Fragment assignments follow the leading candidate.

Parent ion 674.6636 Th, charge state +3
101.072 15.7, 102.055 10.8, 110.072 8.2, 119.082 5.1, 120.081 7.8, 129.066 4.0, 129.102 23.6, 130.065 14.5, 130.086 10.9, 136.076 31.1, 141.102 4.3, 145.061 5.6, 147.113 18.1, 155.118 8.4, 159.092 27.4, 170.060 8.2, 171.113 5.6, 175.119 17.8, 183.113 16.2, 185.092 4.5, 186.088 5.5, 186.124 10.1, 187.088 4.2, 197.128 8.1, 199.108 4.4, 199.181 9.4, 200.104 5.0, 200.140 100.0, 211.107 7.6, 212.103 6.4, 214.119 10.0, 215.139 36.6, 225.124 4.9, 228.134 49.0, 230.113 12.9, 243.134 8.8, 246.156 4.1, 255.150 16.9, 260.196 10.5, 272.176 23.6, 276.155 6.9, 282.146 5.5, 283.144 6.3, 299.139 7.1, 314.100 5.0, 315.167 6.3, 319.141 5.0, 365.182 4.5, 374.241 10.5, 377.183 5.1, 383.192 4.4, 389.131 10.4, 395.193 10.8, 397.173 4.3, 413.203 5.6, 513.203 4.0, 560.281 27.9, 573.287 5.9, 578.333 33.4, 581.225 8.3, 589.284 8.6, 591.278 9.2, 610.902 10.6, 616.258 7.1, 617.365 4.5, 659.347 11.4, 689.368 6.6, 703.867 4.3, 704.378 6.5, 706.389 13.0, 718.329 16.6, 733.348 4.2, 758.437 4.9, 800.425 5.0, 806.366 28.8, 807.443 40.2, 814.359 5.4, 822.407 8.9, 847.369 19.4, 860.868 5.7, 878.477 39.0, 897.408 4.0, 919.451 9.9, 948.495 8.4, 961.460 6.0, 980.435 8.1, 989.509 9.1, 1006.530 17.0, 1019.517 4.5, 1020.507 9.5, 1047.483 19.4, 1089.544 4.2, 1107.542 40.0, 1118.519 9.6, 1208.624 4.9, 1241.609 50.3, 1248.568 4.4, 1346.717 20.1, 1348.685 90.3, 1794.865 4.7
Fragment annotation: 101.072 immonium Q, 102.055 immonium E, 120.081 immonium F, 129.102 y1-H2O, 130.086 y1-NH3, 147.113 y1, 200.140 a2, 211.107 b2-NH3, 228.134 b2, 260.196 y2, 315.167 b3, 319.141 internal GFN, 374.241 y3, 389.131 internal SGED, 578.333 y5, 616.258 b6, 689.368 y6-NH3, 703.867 y13(2+), 706.389 y6, 807.443 y7, 814.359 b8, 878.477 y8, 897.408 b9-H2O, 989.509 y9-NH3, 1006.530 y9, 1208.624 y11, 1794.865 y17
Proposed sequence: NLSGEDPTTTQATQGFNIK
Reliability: 99%
Could also be: -
Modified residues: none | Molecular formula: C85H136N24O33 | Calculated monoisotopic mass: 2020.9702 Da | Error: -0.6 ppm | Intensity explained: 35% | Cleavages seen: 12 of 18 | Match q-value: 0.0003 | Source protein: ADP-ribosylation factor-like protein 3 (Tb03.25B21.123, Q57XJ5) | Residues: 35-53 | Organism: Trypanosoma brucei | Precursor neutral mass: 2020.969 Da | Residues the ladder does not order: N1-L2, G4-D6, P7-T8, G15-F16

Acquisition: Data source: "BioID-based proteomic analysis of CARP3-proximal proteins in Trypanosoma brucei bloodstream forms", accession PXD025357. The sample originates from Trypanosoma brucei. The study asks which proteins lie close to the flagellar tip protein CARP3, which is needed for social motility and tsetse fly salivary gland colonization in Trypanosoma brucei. Experimental condition: material: cells; time: bloodstream form. Digestion of the proteins employed trypsin. The instrument was Q Exactive. Where isotope peaks gave a fragment's charge, it was converted to its singly charged m/z.